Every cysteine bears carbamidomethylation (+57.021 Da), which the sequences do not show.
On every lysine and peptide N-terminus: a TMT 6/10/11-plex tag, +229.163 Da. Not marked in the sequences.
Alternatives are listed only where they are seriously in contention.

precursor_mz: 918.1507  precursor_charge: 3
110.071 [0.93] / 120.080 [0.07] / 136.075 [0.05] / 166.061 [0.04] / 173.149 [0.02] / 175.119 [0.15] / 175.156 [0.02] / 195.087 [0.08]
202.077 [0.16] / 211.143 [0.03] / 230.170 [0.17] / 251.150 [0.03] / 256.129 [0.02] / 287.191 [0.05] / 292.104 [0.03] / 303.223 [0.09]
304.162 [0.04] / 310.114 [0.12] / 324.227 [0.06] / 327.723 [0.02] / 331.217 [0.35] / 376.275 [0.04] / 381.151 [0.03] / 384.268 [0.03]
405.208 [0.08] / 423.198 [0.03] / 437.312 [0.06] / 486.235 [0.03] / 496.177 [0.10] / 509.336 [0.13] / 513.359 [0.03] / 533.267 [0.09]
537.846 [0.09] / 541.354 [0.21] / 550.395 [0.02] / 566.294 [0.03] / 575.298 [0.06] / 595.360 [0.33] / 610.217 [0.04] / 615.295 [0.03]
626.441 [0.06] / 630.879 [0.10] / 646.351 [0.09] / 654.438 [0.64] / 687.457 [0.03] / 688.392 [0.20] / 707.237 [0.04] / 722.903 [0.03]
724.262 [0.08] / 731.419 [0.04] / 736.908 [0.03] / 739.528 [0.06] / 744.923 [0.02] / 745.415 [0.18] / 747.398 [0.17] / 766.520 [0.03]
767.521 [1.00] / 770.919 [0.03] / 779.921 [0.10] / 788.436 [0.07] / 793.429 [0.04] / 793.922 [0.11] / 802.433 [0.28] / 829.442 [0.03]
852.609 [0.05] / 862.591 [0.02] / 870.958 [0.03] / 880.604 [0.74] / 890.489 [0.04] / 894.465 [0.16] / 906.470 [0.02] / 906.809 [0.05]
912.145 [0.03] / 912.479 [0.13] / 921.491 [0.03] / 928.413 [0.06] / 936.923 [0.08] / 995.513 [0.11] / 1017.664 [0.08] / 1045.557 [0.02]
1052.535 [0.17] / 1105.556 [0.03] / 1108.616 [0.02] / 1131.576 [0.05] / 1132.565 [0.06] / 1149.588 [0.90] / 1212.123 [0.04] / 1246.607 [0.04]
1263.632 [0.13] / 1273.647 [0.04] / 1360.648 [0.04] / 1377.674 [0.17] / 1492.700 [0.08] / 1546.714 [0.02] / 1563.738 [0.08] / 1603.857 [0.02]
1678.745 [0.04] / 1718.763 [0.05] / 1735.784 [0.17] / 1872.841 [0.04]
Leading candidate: TPLLLIHGDADNNPGTFTLQTER
Estimated confidence: 0.99
PTMs: only the fixed ones
Chemical formula: C118[13C]4H195N32[15N]O39
Explained intensity: 87%
Bond coverage: 21 of 22
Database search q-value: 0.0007
Precursor neutral mass: 2751.430 Da
Fragment assignments:
  110.071 immonium H
  120.080 immonium F
  175.119 y1
  195.087 internal HG
  211.143 internal PL
  230.170 intact tag
  251.150 internal IH
  256.129 internal PGT
  303.223 a1
  304.162 y2
  310.114 internal HGD
  324.227 internal PLL
  331.217 b1
  381.151 internal HGDA
  405.208 y3
  423.198 internal IHGD
  437.312 internal PLLL
  509.336 b7 2+
  513.359 a3
  533.267 y4
  537.846 b8 2+
  541.354 b3
  550.395 internal PLLLI
  566.294 y10-H2O 2+
  575.298 y10 2+
  595.360 b9 2+
  626.441 a4
  630.879 b10 2+
  646.351 y5
  654.438 b4
  687.457 internal PLLLIH
  688.392 b11 2+
  739.528 a5
  745.415 b12 2+
  747.398 y6
  767.521 b5
  793.429 b13-H2O 2+
  793.922 b13-NH3 2+
  802.433 b13 2+
  852.609 a6
  862.591 b6-H2O
  870.958 b15-NH3 2+
  880.604 b6
  894.465 y7
  912.145 precursor-H2O 3+
  912.479 precursor-NH3 3+
  921.491 b16-NH3 2+
  928.413 y17-NH3 2+
  936.923 y17 2+
  995.513 y8
  1017.664 b7
  1052.535 y9
  1131.576 y10-H2O
  1132.565 y10-NH3
  1149.588 y10
  1246.607 y11-NH3
  1263.632 y11
  1360.648 y12-NH3
  1377.674 y12
  1492.700 y13
  1546.714 y14-NH3
  1563.738 y14
  1603.857 b13
  1718.763 y16-NH3
  1735.784 y16
  1872.841 y17

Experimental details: The sample was sourced from Chryseobacterium sp. P567. Experimental condition: strain: WX1; material: cells; time: 24 h; medium: doxycycline degradation medium. The peptides come from proteins digested with trypsin. The instrument in this experiment was Orbitrap Exploris 480; ions were fragmented by HCD.